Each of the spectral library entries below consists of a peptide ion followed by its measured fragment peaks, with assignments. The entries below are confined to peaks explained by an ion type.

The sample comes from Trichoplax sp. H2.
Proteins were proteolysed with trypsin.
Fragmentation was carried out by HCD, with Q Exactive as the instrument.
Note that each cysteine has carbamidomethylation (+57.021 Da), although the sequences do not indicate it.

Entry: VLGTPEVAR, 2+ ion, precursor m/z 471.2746
70.066 14 imm(P)
72.081 76 imm(V)
74.061 3 imm(T)
84.044 4 imm(E-H2O)
86.097 75 imm(L/I)
102.055 3 imm(E)
159.076 3 internal GT
171.112 2 internal LG
175.119 12 y(1)+
185.165 100 a(2)+
213.159 27 b(2)+
227.104 2 internal PE
270.181 6 b(3)+
286.163 7 y(5)++
345.225 2 y(3)+
356.192 2 y(7)-H2O++
371.227 2 b(4)+
571.318 35 y(5)+
711.375 6 y(7)-H2O+
729.388 32 y(7)+
Assignment confidence: firm